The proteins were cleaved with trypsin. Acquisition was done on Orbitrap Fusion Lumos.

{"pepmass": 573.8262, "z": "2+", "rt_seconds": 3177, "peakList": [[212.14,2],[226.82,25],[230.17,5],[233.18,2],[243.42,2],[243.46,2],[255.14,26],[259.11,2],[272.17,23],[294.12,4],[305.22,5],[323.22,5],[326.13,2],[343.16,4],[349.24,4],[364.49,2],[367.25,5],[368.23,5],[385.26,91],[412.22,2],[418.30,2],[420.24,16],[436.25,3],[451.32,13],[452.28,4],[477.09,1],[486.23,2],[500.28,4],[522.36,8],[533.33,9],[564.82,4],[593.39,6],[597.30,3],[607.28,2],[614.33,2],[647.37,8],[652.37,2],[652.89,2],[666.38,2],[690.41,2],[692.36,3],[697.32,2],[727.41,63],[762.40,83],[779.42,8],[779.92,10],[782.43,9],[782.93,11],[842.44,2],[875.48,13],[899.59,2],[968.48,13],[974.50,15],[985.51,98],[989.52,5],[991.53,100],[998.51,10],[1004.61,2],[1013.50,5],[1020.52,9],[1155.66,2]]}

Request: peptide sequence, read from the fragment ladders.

For precursor m/z 573.8262 and charge 2+: neutral mass 1145.638 Da.

y series, read from the C-terminus, starting from water plus a proton (19.018):
y2 272.17: +253.15 = a gap that may be P + R (this step gives no order)
y3 385.26: +113.09 = L/I
y4 500.28: +115.02 = D
y5 614.33: +114.05 = N
y6 727.41: +113.08 = L/I
What is left from the last y ion to MH+: 419.24 = D with the terminal +304.21

b series from the N-terminal end, starting value H+ (1.007):
b1 420.24: +419.23 = D with the terminal +304.21
b2 533.33: +113.09 = L/I
b3 647.37: +114.04 = N
b4 762.40: +115.03 = D
b5 875.48: +113.08 = L/I
Delta (MH+ - H2O - last b): 253.15 = a gap that may be P + R (this step gives no order)

From these steps alone: (+304.21)-DLNDL{253.15}. Mass does not tell L from I, so L stands for either.

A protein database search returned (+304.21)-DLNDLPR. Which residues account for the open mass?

PR accounts for the 253.15 gap (calc. 253.154).
The peptide's calculated mass is 1145.637 Da.

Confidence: firm, 99%
Identified fragments: 272.17 = y2+, 385.26 = y3+, 500.28 = y4+, 614.33 = y5+, 727.41 = y6+, 420.24 = b1+, 533.33 = b2+, 647.37 = b3+, 762.40 = b4+, 875.48 = b5+, 255.14 = y2-NH3+, 367.25 = y3-H2O+, 368.23 = y3-NH3+, 597.30 = y5-NH3+, 564.82 = parent-H2O++, 343.16 = internal LND, 305.22 = whole tag